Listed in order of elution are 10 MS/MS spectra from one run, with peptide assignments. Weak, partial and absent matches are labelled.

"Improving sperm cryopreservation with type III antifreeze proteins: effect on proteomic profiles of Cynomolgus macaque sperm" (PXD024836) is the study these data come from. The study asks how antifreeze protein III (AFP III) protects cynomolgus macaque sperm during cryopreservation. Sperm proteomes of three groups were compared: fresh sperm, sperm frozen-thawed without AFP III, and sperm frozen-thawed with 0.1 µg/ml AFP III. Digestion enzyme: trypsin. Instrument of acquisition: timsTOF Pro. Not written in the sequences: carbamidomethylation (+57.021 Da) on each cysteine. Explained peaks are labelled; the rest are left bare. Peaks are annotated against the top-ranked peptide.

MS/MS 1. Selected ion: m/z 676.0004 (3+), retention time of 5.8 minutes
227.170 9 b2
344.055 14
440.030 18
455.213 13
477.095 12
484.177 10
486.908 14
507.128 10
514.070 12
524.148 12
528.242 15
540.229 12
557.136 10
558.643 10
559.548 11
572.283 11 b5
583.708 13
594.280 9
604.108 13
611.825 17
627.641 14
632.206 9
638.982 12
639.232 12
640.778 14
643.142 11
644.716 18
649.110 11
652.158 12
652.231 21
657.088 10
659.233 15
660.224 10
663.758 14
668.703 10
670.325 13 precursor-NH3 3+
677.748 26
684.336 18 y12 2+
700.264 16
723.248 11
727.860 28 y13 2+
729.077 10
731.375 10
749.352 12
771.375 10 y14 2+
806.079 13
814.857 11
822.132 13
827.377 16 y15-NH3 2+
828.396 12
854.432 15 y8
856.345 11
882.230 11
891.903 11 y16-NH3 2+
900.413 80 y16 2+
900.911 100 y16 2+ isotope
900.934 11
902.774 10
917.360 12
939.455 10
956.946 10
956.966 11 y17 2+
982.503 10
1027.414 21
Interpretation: ILEESSQEQKPEHASSVK (confidence 90%)
Error: -10.9 ppm; Explained intensity: 33%; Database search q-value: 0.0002; Measured neutral mass: 2024.979 Da

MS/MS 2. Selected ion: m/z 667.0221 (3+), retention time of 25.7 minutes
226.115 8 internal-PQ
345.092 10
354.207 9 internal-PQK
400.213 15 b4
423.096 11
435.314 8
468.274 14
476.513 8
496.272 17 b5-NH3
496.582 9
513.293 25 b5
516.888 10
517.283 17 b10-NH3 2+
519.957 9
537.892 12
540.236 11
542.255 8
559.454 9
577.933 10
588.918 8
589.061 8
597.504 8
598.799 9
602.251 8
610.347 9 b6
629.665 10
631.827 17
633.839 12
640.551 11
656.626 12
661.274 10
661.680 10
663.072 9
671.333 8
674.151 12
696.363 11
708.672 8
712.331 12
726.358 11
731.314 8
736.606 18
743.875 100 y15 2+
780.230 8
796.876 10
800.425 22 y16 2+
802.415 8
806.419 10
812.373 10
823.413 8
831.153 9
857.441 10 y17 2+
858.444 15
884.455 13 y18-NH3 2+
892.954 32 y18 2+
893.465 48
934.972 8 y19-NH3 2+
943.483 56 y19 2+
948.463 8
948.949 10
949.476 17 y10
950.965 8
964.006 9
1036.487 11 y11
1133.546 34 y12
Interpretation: ITANLPQKPSGGTSICGGLK (confidence 90%)
Error: -6.2 ppm; Explained intensity: 44%; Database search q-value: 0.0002; Measured neutral mass: 1998.044 Da

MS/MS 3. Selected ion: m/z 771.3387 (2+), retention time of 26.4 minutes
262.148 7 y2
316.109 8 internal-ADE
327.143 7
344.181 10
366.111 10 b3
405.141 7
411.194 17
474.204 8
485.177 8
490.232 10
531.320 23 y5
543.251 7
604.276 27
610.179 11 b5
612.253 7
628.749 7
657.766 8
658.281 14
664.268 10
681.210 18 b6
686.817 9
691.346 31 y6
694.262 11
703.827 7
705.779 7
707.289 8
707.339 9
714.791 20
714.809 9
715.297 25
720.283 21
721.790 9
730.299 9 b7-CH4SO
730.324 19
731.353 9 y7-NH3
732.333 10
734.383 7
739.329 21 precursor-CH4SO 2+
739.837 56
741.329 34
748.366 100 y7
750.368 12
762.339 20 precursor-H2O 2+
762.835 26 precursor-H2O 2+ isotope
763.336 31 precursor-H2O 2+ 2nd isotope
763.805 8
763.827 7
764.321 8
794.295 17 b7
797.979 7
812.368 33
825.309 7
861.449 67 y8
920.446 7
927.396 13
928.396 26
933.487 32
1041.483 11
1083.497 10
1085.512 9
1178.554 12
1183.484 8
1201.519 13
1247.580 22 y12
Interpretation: M(+15.99)M(+15.99)ADEALGCGLVSR (confidence 99%)
Error: -3.6 ppm; Explained intensity: 41%; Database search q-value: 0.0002; Measured neutral mass: 1540.663 Da

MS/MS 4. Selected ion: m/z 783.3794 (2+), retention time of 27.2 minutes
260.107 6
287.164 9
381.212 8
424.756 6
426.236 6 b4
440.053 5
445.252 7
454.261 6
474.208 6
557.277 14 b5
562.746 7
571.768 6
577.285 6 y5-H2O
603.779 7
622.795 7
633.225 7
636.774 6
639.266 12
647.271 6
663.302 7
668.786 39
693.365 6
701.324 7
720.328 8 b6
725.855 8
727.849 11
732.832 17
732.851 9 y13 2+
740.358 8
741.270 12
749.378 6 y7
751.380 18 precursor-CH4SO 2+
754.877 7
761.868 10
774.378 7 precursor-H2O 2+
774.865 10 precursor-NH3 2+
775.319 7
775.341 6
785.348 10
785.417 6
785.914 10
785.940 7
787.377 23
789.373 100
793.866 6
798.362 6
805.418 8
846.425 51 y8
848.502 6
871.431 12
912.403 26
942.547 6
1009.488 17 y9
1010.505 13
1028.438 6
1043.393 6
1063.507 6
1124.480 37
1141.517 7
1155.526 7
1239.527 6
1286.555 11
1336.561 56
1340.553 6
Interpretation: TPVQMYPGPTVM(+15.99)TK (confidence 90%)
Error: -11.9 ppm; Explained intensity: 19%; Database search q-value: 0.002; Measured neutral mass: 1564.744 Da

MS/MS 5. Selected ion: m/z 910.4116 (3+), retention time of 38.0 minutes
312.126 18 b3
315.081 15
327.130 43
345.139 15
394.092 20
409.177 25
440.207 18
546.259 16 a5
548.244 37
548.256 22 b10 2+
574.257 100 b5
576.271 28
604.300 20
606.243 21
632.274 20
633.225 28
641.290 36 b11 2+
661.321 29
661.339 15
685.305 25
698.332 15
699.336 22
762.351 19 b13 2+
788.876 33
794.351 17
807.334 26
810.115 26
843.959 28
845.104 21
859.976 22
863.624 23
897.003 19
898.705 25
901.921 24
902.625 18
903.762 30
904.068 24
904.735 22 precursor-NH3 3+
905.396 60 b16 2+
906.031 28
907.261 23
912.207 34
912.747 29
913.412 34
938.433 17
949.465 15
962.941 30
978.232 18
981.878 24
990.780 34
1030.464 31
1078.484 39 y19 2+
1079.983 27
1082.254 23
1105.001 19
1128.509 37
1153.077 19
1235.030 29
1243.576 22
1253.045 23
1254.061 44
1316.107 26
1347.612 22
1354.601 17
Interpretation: SHSYVPMGHVWLEGDNLQNSTDSR (confidence 90%)
Error: -6.2 ppm; Explained intensity: 20%; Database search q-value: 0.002; Measured neutral mass: 2728.213 Da

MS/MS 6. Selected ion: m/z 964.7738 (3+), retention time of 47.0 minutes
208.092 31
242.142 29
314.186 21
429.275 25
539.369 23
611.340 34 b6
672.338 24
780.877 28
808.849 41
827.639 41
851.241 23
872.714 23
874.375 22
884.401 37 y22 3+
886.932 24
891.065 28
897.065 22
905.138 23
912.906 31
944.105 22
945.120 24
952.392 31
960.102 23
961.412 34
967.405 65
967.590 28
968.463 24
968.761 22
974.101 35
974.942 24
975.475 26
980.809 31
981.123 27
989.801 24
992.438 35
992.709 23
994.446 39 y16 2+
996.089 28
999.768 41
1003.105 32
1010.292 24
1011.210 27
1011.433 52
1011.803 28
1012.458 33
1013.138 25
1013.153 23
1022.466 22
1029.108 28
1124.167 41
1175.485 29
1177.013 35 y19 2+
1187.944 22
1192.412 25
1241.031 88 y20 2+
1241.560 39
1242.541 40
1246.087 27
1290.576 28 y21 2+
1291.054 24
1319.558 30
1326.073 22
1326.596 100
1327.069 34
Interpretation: LQAVQAMYQISQEEHSQLQEQM(+15.99)EK (confidence 50%); or LQAVQAM(+15.99)YQISQEEHSQLQEQMEK (confidence 5%)
Measured neutral mass: 2891.300 Da

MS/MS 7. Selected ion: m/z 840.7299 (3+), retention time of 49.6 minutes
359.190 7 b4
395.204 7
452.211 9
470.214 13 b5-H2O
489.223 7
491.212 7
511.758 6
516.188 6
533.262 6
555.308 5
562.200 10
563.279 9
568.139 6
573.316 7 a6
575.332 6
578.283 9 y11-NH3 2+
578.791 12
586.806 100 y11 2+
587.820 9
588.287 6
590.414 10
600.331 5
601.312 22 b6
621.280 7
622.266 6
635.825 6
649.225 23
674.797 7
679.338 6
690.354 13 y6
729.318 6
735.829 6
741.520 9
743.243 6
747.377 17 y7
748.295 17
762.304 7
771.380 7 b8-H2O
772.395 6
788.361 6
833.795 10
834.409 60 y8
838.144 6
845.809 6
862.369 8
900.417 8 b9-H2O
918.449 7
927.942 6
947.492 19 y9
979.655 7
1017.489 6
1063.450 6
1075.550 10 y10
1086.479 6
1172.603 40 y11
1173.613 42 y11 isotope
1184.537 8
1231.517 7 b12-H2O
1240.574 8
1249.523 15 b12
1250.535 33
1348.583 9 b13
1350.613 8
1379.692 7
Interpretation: STGIEISTESEDVPQLSGETAIEK (confidence 90%)
Error: -17.7 ppm; Explained intensity: 52%; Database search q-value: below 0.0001; Measured neutral mass: 2519.168 Da

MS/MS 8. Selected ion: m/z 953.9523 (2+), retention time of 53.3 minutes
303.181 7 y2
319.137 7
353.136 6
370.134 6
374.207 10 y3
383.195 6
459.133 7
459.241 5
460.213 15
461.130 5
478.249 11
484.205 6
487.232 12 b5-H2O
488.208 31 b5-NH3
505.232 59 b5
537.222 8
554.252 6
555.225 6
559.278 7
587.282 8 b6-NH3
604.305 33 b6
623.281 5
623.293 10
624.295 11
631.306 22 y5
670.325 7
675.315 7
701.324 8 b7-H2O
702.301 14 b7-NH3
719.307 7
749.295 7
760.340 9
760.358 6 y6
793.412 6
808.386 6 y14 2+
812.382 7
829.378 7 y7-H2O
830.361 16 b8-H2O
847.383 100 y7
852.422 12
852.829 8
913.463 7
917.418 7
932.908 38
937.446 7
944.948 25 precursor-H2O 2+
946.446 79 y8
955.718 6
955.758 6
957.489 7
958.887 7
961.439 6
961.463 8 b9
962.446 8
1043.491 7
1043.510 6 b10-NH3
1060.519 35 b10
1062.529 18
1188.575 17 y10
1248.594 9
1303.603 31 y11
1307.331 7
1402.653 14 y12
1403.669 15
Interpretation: FGSNVVDELVSEEQAQR (confidence 99%)
Error: -8.8 ppm; Explained intensity: 61%; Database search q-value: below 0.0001; Measured neutral mass: 1905.890 Da

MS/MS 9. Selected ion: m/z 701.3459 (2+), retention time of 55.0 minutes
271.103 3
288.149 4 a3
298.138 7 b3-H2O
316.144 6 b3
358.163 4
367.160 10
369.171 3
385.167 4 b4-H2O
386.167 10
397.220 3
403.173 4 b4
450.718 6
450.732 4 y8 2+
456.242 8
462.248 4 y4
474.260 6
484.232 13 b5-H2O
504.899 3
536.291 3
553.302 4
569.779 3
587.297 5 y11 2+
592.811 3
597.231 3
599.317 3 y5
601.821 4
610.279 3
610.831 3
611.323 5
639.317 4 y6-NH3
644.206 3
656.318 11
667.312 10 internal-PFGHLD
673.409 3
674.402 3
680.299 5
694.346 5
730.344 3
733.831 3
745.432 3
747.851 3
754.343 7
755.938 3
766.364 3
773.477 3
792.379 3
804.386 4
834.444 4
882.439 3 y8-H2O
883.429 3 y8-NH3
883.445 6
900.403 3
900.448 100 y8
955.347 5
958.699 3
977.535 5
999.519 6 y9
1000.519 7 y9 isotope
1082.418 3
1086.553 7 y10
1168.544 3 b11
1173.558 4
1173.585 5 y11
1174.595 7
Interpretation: DISSVPFGHLDSK (confidence 99%)
Error: -11.7 ppm; Explained intensity: 51%; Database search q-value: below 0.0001; Measured neutral mass: 1400.677 Da

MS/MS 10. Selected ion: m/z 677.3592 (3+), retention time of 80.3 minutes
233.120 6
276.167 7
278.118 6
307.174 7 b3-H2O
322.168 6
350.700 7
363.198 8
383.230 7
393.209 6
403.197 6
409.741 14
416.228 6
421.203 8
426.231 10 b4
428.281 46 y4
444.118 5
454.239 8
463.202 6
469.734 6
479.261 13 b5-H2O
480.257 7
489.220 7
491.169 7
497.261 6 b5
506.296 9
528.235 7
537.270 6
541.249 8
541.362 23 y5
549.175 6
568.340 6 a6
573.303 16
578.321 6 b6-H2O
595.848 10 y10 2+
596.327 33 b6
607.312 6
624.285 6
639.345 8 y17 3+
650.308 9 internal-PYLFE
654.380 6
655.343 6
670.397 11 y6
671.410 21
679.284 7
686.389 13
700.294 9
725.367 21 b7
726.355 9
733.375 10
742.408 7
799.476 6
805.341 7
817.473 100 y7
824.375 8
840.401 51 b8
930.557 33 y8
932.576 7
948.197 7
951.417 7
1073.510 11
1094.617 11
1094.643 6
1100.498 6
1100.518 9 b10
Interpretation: NPLTAVEDPYLFELPALK (confidence 90%)
Error: -10.5 ppm; Explained intensity: 53%; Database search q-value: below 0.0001; Measured neutral mass: 2029.056 Da